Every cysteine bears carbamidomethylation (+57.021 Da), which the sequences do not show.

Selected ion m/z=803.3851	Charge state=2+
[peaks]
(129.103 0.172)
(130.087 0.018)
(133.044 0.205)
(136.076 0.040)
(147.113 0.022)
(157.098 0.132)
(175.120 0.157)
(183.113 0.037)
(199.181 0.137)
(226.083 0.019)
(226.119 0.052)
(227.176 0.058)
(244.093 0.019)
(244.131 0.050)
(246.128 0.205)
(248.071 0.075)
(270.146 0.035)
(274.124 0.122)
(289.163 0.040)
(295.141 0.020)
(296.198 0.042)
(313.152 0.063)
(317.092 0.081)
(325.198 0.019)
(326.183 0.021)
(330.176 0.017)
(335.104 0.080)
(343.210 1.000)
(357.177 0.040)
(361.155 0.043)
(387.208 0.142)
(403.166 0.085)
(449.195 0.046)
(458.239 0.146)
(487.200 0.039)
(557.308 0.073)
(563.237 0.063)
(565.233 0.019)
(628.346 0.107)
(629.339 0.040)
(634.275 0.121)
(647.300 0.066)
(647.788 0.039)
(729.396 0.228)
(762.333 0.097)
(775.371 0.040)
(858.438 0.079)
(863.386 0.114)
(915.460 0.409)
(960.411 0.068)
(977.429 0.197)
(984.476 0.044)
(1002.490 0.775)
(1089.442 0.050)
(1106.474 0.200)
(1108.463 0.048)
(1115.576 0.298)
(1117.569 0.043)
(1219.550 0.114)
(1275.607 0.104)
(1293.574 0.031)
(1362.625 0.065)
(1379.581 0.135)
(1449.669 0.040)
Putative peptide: GVSSCLSGETAVDPAR, 99%
PTMs: only the fixed ones
Formula: C64H108N20O26S
Monoisotopic mass: 1604.7464 Da
Cleavages seen: 13 of 15
Fragment annotation: y1 (175.120) | y3 (343.210) | y4 (458.239) | y5 (557.308) | y6 (628.346) | y7 (729.396) | y8 (858.438) | y9 (915.460) | y10 (1002.490) | y11 (1115.576) | y12 (1275.607) | y14 (1449.669) | b2 (157.098) | b3 (244.131) | y3-H2O (325.198) | y3-NH3 (326.183) | y10-H2O (984.476) | b3-H2O (226.119) | b4-H2O (313.152) | b10-H2O (960.411) | a2 (129.103) | CL-CO internal (246.128) | SC internal (248.071) | CL internal (274.124) | SSC-H2O internal (317.092) | SSC internal (335.104) | SCL internal (361.155) | Imm-C(cam) (133.044)

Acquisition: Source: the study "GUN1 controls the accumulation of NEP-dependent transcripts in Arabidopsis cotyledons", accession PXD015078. The sample originates from Arabidopsis thaliana. Experimental condition: strain: Col-0; genotype: wild type; material: seedlings (cotyledons); treatment: none (no lincomycin); time: 6 days after sowing; extract: soluble protein fraction. The peptides result from digestion with trypsin. Acquisition was done on Q Exactive.